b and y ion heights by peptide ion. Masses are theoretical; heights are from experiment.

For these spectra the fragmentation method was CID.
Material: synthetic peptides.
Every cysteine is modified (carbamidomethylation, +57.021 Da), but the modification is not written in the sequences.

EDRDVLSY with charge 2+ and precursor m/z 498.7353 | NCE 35
182.08, 70 "y1"
269.11, 55 "y2"
376.70, 2 "y6++"
382.20, 1 "y3"
408.20, 16 "b7++"
481.27, 100 "y4"
728.36, 35 "b6"
815.39, 52 "b7"

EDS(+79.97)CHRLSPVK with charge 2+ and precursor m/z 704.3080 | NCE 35
343.23, 18 "y3"
412.08, 5 "b3"
418.76, 2 "y7++"
430.27, 13 "y4"
433.14, 3 "b6++"
489.68, 1 "b7++"
498.77, 18 "y8++"
533.19, 26 "b8++"
543.35, 11 "y5"
581.72, 5 "b9++"
582.27, 100 "y9++"
631.26, 19 "b10++"
639.79, 18 "y10++"
836.51, 1 "y7"
865.27, 1 "b6"
978.35, 4 "b7"
1065.38, 1 "b8"
1163.54, 4 "y9"
1261.50, 2 "b10"

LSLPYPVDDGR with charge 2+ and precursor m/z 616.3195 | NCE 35
201.12, 1 "b2"
232.14, 3 "y2"
314.21, 3 "b3"
329.66, 2 "y6++"
347.17, 2 "y3"
411.26, 2 "b4"
459.72, 78 "y8++"
462.19, 3 "y4"
516.26, 50 "y9++"
559.78, 2 "y10++"
574.32, 10 "b5"
658.32, 40 "y6"
821.38, 6 "y7"
885.47, 2 "b8"
918.43, 100 "y8"
1000.50, 3 "b9"
1031.52, 3 "y9"

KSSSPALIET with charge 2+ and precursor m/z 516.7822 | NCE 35
249.11, 18 "y2"
336.19, 1 "b7++"
362.19, 13 "y3"
390.20, 8 "b4"
392.73, 7 "b8++"
457.25, 49 "b9++"
475.28, 3 "y4"
558.29, 5 "b6"
643.37, 7 "y6"
671.37, 41 "b7"
730.40, 1 "y7"
784.46, 100 "b8"
913.50, 38 "b9"

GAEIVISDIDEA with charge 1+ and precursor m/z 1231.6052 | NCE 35
470.26, 7 "b5"
562.24, 1 "y5"
583.34, 19 "b6"
649.27, 3 "y6"
670.38, 6 "b7"
762.35, 14 "y7"
785.40, 29 "b8"
861.42, 7 "y8"
898.49, 48 "b9"
974.50, 2 "y9"
1013.51, 41 "b10"
1103.55, 2 "y10"
1142.56, 100 "b11"
1174.58, 2 "y11"

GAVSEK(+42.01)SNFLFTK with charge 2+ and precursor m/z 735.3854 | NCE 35
228.13, 2 "b3"
248.16, 21 "y2"
315.17, 5 "b4"
351.18, 2 "b7++"
395.23, 72 "y3"
408.20, 2 "b8++"
444.21, 8 "b5"
508.31, 43 "y4"
513.78, 6 "y8++"
578.31, 7 "y9++"
614.31, 29 "b6"
621.82, 100 "y10++"
655.38, 21 "y5"
662.33, 9 "b12++"
671.36, 51 "y11++"
701.35, 17 "b7"
706.87, 2 "y12++"
769.42, 37 "y6"
815.39, 8 "b8"
856.46, 100 "y7"
962.46, 25 "b9"
1026.56, 65 "y8"
1075.54, 64 "b10"
1155.60, 26 "y9"
1222.61, 55 "b11"
1242.64, 52 "y10"
1323.66, 22 "b12"
1341.70, 1 "y11"

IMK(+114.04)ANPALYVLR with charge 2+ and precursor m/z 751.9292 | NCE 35
245.13, 1 "b2"
288.20, 6 "y2"
387.27, 15 "y3"
473.28, 3 "y8++"
487.27, 46 "b3"
550.33, 34 "y4"
558.31, 23 "b4"
558.80, 5 "b9++"
629.87, 100 "y10++"
663.42, 9 "y5"
672.35, 27 "b5"
695.39, 59 "y11++"
734.46, 13 "y6"
769.40, 2 "b6"
831.51, 74 "y7"
840.44, 5 "b7"
945.55, 58 "y8"
953.52, 18 "b8"
1016.59, 81 "y9"
1116.59, 11 "b9"
1215.66, 6 "b10"
1258.73, 9 "y10"
1328.74, 6 "b11"

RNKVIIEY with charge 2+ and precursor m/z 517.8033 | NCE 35
182.08, 14 "y1"
306.20, 3 "b5++"
311.12, 9 "y2"
362.75, 15 "b6++"
382.73, 1 "y6++"
424.21, 7 "y3"
427.27, 83 "b7++"
498.31, 2 "b4"
611.40, 43 "b5"
724.48, 100 "b6"
853.53, 12 "b7"

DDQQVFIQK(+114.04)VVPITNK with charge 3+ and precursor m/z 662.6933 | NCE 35
231.06, 1 "b2"
261.16, 2 "y2"
286.67, 3 "y5++"
336.21, 1 "y6++"
359.12, 3 "b3"
362.20, 2 "y3"
475.29, 2 "y4"
487.18, 7 "b4"
506.81, 20 "y8++"
570.84, 23 "y9++"
572.34, 100 "y5"
586.25, 38 "b5"
608.80, 19 "b9++"
627.38, 39 "y10++"
671.41, 28 "y6"
700.92, 56 "y11++"
707.87, 31 "b11++"
733.32, 15 "b6"
750.45, 16 "y12++"
770.48, 13 "y7"
812.94, 1 "b13++"
814.48, 23 "y13++"
846.40, 12 "b7"
878.51, 4 "y14++"
974.46, 5 "b8"
1315.66, 2 "b10"
1414.73, 1 "b11"

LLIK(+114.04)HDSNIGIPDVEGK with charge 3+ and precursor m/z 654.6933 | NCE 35
204.13, 2 "y2"
227.18, 5 "b2"
322.67, 7 "y6++"
340.26, 1 "b3"
432.25, 5 "y4"
461.26, 1 "b7++"
464.26, 2 "y9++"
518.28, 14 "b8++"
521.28, 1 "y10++"
547.27, 6 "y5"
574.82, 100 "b9++"
582.40, 3 "b4"
603.34, 29 "b10++"
622.31, 2 "y12++"
644.33, 86 "y6"
659.88, 2 "b11++"
690.84, 3 "y13++"
708.40, 1 "b12++"
719.46, 2 "b5"
757.41, 9 "y7"
765.92, 3 "b13++"
811.91, 10 "y14++"
814.43, 69 "y8"
815.45, 32 "b14++"
834.48, 6 "b6"
868.45, 16 "y15++"
879.97, 7 "b15++"
908.48, 2 "b16++"
921.52, 2 "b7"
924.99, 2 "y16++"
927.51, 4 "y9"
1035.56, 3 "b8"
1148.64, 2 "b9"
1205.66, 1 "b10"
1318.75, 2 "b11"

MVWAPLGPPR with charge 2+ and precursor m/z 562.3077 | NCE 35
175.12, 2 "y1"
231.12, 11 "b2"
318.70, 9 "y6++"
354.21, 3 "y7++"
369.22, 11 "y3"
417.20, 19 "b3"
426.25, 15 "y4"
447.25, 49 "y8++"
488.23, 58 "b4"
496.79, 9 "y9++"
539.33, 11 "y5"
585.29, 3 "b5"
636.38, 100 "y6"
698.37, 8 "b6"
707.42, 26 "y7"
755.39, 15 "b7"
893.50, 67 "y8"
949.50, 3 "b9"
992.57, 2 "y9"

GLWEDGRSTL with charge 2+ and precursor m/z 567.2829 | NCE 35
233.15, 2 "y2"
320.18, 2 "y3"
357.19, 11 "b3"
407.70, 3 "b7++"
476.28, 3 "y4"
482.23, 100 "y8++"
486.23, 11 "b4"
501.74, 27 "b9++"
533.30, 16 "y5"
538.77, 2 "y9++"
601.26, 7 "b5"
648.33, 30 "y6"
658.28, 1 "b6"
777.37, 31 "y7"
814.38, 10 "b7"
901.42, 5 "b8"
963.45, 9 "y8"
1002.46, 10 "b9"

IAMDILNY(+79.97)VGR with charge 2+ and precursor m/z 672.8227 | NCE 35
232.14, 9 "y2"
316.17, 2 "b3"
331.21, 16 "y3"
401.19, 1 "y6++"
431.20, 25 "b4"
457.73, 2 "y7++"
515.24, 1 "y8++"
544.28, 31 "b5"
574.24, 22 "y4"
580.76, 66 "y9++"
616.28, 40 "y10++"
657.36, 23 "b6"
688.28, 66 "y5"
771.41, 5 "b7"
801.37, 100 "y6"
914.45, 21 "y7"
1014.44, 10 "b8"
1029.48, 26 "y8"
1113.51, 14 "b9"
1160.52, 13 "y9"
1170.53, 8 "b10"
1231.55, 2 "y10"